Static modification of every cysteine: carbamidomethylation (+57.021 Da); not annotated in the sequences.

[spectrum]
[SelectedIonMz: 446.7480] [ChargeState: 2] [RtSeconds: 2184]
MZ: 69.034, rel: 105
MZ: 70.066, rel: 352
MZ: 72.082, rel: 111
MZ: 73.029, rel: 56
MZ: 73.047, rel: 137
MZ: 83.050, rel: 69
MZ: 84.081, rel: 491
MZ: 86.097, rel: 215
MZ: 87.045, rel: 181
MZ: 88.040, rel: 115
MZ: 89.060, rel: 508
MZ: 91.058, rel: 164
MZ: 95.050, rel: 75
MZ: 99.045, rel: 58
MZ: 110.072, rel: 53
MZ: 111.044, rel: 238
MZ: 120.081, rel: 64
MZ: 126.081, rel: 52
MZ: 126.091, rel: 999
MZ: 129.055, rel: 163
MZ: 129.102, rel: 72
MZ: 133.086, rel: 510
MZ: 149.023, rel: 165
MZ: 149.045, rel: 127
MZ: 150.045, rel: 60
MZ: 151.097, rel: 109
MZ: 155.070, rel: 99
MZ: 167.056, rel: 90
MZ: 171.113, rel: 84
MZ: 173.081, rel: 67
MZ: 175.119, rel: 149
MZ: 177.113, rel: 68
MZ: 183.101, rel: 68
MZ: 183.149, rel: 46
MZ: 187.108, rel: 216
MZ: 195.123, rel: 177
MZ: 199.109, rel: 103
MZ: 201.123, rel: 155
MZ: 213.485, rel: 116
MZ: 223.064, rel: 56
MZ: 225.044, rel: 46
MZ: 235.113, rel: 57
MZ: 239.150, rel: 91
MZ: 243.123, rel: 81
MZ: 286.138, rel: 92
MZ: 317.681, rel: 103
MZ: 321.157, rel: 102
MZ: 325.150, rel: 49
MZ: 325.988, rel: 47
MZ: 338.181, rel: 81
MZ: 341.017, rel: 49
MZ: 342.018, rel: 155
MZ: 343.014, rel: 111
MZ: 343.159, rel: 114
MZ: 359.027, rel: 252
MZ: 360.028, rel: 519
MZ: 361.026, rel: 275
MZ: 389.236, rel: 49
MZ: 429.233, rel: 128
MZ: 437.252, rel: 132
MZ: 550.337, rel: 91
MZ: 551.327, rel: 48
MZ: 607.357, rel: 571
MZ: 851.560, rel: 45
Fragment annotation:
175.119,y1
338.181,y2
437.252,y3
550.337,y4
607.357,y5
389.236,y6++
286.138,b2
343.159,b3
321.157,y2-NH3
325.150,b3-H2O
88.040,a1
72.082,immonium V
86.097,immonium L/I
126.091,immonium K(ac)-NH3
Match: DK[+42.0106]GLVYR
Confidence in the match: confident, 99%
Runners-up: none
Chemical formula: C40H65N11O12
Calculated monoisotopic mass: 891.4814 Da
Share of listed intensity explained: 29%
Backbone bonds with an ion: 6 of 6
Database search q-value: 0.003
Cleavage: one end was not made by the enzyme

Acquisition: Sample origin: Homo sapiens. Sample conditions: strain: SGBS; material: differentiating adipocytes (cells); treatment: adipogenic differentiation; extract: acetyl-lysine immunoaffinity enriched peptides. Proteins were proteolysed with trypsin. Data were collected on Q Exactive HF.